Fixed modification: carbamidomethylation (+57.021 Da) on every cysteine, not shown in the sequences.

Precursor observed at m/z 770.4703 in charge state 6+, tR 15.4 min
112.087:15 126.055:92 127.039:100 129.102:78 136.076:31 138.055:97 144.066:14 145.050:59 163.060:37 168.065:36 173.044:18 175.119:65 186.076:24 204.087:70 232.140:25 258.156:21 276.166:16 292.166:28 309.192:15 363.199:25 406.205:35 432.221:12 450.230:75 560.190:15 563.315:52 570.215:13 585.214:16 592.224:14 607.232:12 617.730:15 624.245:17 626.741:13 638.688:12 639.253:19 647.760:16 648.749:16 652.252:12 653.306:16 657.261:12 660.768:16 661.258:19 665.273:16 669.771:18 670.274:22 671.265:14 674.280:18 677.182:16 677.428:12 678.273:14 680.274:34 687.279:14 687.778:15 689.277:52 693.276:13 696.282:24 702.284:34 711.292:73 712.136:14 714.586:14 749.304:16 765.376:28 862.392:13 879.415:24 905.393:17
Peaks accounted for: no assignments
Candidates: unidentified
Measured neutral mass: 4616.778 Da

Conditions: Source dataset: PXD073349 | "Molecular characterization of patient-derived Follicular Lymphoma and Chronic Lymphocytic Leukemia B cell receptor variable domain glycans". Sample source (organism): Homo sapiens. Proteolysis was carried out with trypsin. Mass spectrometer used: Orbitrap Exploris 480.